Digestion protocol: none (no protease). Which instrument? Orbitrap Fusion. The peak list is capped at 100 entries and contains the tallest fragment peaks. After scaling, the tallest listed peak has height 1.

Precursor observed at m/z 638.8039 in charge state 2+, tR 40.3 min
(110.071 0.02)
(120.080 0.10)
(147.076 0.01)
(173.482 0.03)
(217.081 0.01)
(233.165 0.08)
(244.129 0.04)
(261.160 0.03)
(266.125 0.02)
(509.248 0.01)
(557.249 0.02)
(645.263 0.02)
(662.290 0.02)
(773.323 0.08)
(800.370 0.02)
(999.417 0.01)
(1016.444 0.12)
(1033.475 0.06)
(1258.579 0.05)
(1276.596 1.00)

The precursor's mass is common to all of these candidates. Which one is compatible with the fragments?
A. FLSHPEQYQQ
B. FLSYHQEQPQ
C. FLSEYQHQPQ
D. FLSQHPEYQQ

Candidate C.

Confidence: almost certain
Peak labels: 147.076 -> y1; 244.129 -> y2; 509.248 -> y4; 800.370 -> y6; 1016.444 -> y8; 261.160 -> b2; 1033.475 -> b8; 999.417 -> y8-NH3; 557.249 -> b9-NH3^2+; 233.165 -> a2; 1276.596 -> parent; 110.071 -> immonium H; 120.080 -> immonium F